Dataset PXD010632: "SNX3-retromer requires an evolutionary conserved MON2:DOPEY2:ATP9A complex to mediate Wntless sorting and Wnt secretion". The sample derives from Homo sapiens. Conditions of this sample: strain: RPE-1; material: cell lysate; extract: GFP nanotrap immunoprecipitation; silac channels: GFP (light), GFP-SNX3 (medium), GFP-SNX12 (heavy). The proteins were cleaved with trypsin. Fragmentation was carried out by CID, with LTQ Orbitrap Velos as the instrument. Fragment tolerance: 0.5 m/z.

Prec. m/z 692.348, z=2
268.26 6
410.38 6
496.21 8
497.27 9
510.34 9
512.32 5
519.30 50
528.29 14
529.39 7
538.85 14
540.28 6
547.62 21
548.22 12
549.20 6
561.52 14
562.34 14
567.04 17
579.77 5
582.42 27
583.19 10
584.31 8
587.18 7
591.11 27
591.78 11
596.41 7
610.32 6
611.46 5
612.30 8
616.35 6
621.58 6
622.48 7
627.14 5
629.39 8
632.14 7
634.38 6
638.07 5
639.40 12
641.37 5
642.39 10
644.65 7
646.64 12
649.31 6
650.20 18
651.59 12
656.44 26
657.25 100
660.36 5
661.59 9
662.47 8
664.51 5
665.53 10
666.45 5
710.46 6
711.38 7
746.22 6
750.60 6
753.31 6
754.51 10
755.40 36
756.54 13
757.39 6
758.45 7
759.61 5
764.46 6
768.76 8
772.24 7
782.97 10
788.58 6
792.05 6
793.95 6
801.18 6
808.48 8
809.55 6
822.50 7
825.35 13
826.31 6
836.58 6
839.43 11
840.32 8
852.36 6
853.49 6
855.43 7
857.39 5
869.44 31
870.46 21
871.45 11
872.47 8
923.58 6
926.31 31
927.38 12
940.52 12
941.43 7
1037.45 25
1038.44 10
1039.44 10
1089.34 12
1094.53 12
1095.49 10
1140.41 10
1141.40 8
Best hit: DSSGPANSTADLLK[+8.0142]
Reliability: almost certain, 99%
Mods: a heavy SILAC label on K14
Formula: C50[13C]6H94N14[15N]2O24
Cleavages seen: 7 of 13
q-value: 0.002
Source protein: Tensin-1 (TNS1, Q9HBL0)
Organism: Homo sapiens
Order taken from the database: D1-S3, S8-A10, D11-L12, L13-K14
Marked peaks:
268.26	y_2+
496.21	y_4+
519.30	y_10++
755.40	y_7+
756.54	y_7+ 13C
869.44	y_8+
870.46	y_8+ 13C
940.52	y_9+
941.43	y_9+ 13C
1037.45	y_10+
1038.44	y_10+ 13C
1094.53	y_11+
1095.49	y_11+ 13C